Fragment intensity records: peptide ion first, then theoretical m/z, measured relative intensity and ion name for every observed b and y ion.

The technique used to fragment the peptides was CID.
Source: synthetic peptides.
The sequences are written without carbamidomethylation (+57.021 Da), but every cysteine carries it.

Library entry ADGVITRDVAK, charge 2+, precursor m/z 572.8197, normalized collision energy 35
998.527	20% "b10+",
958.568	2% "y9+",
927.489	13% "b9+",
828.421	27% "b8+",
802.478	20% "y7+",
713.394	3% "b7+",
689.394	13% "y6+",
588.346	3% "y5+",
557.293	6% "b6+",
537.301	8% "y10++",
499.767	3% "b10++",
479.788	100% "y9++",
456.245	2% "b5+",
451.277	3% "y8++",
432.245	2% "y4+",
401.743	3% "y7++",
343.161	4% "b4+",
317.218	14% "y3+",
244.093	4% "b3+",
218.150	4% "y2+",
187.071	1% "b2+"

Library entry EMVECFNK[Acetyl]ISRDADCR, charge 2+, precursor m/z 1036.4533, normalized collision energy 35
1897.788	3% "b15+",
1737.757	100% "b14+",
1622.730	4% "b13+",
1551.693	35% "b12+",
1436.666	7% "b11+",
1193.533	1% "b9+",
1080.449	2% "b8+",
992.458	8% "y8+",
971.932	20% "y15++",
906.412	6% "y14++",
879.374	3% "y7+",
811.869	2% "b13++",
792.342	21% "y6+",
776.350	1% "b12++",
638.807	2% "y10++",
636.241	6% "y5+",
581.785	1% "y9++",
521.214	20% "y4+",
450.177	2% "y3+",
335.150	65% "y2+"

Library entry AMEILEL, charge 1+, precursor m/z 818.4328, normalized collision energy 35
747.396	3% "y6+",
687.338	100% "b6+",
616.355	5% "y5+",
558.296	47% "b5+",
487.313	5% "y4+",
445.212	23% "b4+",
374.229	4% "y3+",
332.127	8% "b3+",
261.145	2% "y2+"

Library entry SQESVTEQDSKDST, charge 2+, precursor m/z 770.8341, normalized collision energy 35
1421.603	1% "b13+",
1334.571	16% "b12+",
1325.570	8% "y12+",
1219.544	18% "b11+",
1196.528	11% "y11+",
1109.496	6% "y10+",
1091.449	7% "b10+",
1010.427	47% "y9+",
1004.417	15% "b9+",
909.380	15% "y8+",
889.390	6% "b8+",
780.337	5% "y7+",
761.331	21% "b7+",
727.318	3% "y13++",
711.305	100% "b13++",
667.789	49% "b12++",
663.289	3% "y12++",
652.278	20% "y6+",
632.289	6% "b6+",
610.276	3% "b11++",
598.768	2% "y11++",
555.251	2% "y10++",
537.251	15% "y5+",
531.241	8% "b5+",
450.219	7% "y4+",
432.173	3% "b4+",
345.140	6% "b3+",
322.124	2% "y3+"

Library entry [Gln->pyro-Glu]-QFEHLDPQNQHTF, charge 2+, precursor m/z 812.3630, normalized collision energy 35
1357.592	1% "b11+",
1220.533	12% "b10+",
1099.517	6% "y9+",
1092.474	6% "b9+",
986.433	15% "y8+",
978.432	7% "b8+",
871.406	70% "y7+",
850.373	1% "b7+",
774.353	1% "y6+",
756.847	11% "y12++",
753.320	100% "b6+",
729.823	29% "b12++",
683.313	2% "y11++",
679.300	10% "b11++",
646.294	5% "y5+",
638.293	16% "b5+",
618.791	7% "y10++",
610.770	8% "b10++",
525.209	21% "b4+",
404.193	3% "y3+",
387.680	1% "y6++",
267.134	1% "y2+"

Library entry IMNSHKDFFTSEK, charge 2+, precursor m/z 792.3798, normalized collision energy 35
1437.647	16% "b12+",
1339.628	24% "y11+",
1308.604	10% "b11+",
1225.585	27% "y10+",
1221.572	24% "b10+",
1138.553	59% "y9+",
1120.524	43% "b9+",
1001.494	100% "y8+",
973.456	24% "b8+",
873.399	75% "y7+",
826.388	43% "b7+",
758.372	96% "y6+",
735.838	53% "y12++",
719.327	80% "b12++",
711.361	49% "b6+",
670.318	84% "y11++",
654.806	14% "b11++",
613.296	14% "y10++",
611.304	49% "y5+",
583.266	39% "b5+",
569.780	35% "y9++",
560.766	12% "b9++",
487.232	8% "b8++",
464.235	33% "y4+",
446.207	10% "b4+",
437.203	4% "y7++",
363.187	24% "y3+",
359.175	12% "b3+",
356.184	6% "b6++",
276.155	10% "y2+",
245.132	8% "b2+"

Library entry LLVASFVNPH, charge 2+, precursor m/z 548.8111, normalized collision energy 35
983.531	4% "y9+",
870.447	100% "y8+",
844.493	13% "b8+",
771.378	87% "y7+",
730.450	40% "b7+",
700.341	87% "y6+",
631.381	29% "b6+",
613.309	49% "y5+",
492.269	20% "y9++",
484.313	96% "b5+",
466.241	78% "y4+",
435.727	49% "y8++",
397.281	31% "b4+",
386.193	4% "y7++",
367.172	51% "y3+",
350.674	2% "y6++",
326.244	33% "b3+",
253.130	16% "y2+",
227.175	56% "b2+",
156.077	2% "y1+"

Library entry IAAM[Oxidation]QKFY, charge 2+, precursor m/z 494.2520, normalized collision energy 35
874.413	27% "y7+",
806.423	100% "b7+",
803.376	95% "y6+",
732.339	23% "y5+",
659.354	45% "b6+",
585.303	18% "y4+",
531.260	9% "b5+",
457.245	36% "y3+",
437.710	18% "y7++",
403.201	50% "b4+",
402.191	68% "y6++",
330.181	9% "b6++",
329.150	27% "y2+",
256.166	9% "b3+",
185.128	50% "b2+",
182.081	36% "y1+"

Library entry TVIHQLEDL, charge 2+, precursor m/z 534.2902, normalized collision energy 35
936.479	5% "b8+",
867.457	100% "y7+",
821.452	5% "b7+",
754.373	21% "y6+",
692.409	98% "b6+",
617.314	9% "y5+",
579.325	12% "b5+",
489.255	12% "y4+",
483.766	5% "y8++",
468.743	9% "b8++",
451.266	14% "b4+",
434.232	9% "y7++",
411.229	5% "b7++",
376.171	37% "y3+",
314.207	7% "b3+",
201.123	49% "b2+"

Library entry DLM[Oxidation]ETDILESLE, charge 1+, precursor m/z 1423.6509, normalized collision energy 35
1276.598	85% "b11+",
1195.540	3% "y10+",
1163.514	67% "b10+",
1076.482	100% "b9+",
1048.505	7% "y9+",
947.439	53% "b8+",
919.462	3% "y8+",
834.355	47% "b7+",
818.414	2% "y7+",
721.271	8% "b6+",
703.387	8% "y6+",
606.244	7% "b5+"

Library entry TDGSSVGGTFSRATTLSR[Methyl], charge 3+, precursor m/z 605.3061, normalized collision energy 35
856.932	6% "y17++",
799.418	75% "y16++",
770.908	11% "y15++",
727.392	35% "y14++",
683.875	27% "y13++",
662.383	3% "y6+",
634.341	100% "y12++",
591.346	3% "y5+",
577.320	4% "y10++",
576.768	1% "b12++",
547.236	8% "b6+",
526.796	4% "y9++",
490.298	3% "y4+",
453.262	3% "y8++",
448.167	1% "b5+",
409.746	2% "y7++",
389.251	2% "y3+",
361.135	3% "b4+",
274.103	2% "b3+",
217.082	5% "b2+",
189.135	2% "y1+"

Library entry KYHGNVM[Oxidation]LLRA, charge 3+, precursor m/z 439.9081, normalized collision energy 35
889.492	3% "y8+",
718.428	6% "y6+",
699.357	8% "b6+",
619.360	45% "y5+",
614.835	16% "b10++",
600.289	13% "b5+",
595.311	22% "y10++",
536.784	6% "b9++",
513.779	14% "y9++",
486.246	3% "b4+",
480.242	13% "b8++",
472.324	100% "y4+",
445.250	2% "y8++",
429.224	20% "b3+",
423.700	37% "b7++",
416.739	25% "y7++",
359.240	70% "y3+",
350.182	30% "b6++",
310.183	15% "y5++",
300.648	11% "b5++",
292.166	15% "b2+",
246.156	11% "y2+",
236.666	3% "y4++",
215.116	1% "b3++"

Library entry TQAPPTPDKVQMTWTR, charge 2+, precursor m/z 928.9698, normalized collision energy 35
1556.789	3% "y13+",
1459.736	4% "y12+",
1294.646	1% "b12+",
1261.636	9% "y10+",
1049.556	6% "y8+",
921.461	16% "y7+",
878.446	1% "y15++",
822.393	2% "y6+",
814.417	23% "y14++",
808.384	1% "b8+",
778.898	100% "y13++",
730.372	2% "y12++",
694.334	2% "y5+",
681.845	3% "y11++",
631.322	1% "y10++",
563.294	1% "y4+"

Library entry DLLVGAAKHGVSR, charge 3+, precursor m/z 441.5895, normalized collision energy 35
683.395	1% "y6+",
555.300	24% "y5+",
547.825	100% "y11++",
531.309	2% "b11++",
498.292	1% "b5+",
491.283	99% "y10++",
481.775	2% "b10++",
453.264	1% "b9++",
418.241	13% "y4+",
413.238	8% "y8++",
377.720	5% "y7++",
361.219	1% "y3+",
342.202	27% "b3+",
278.154	7% "y5++",
262.151	1% "y2+",
229.118	23% "b2+"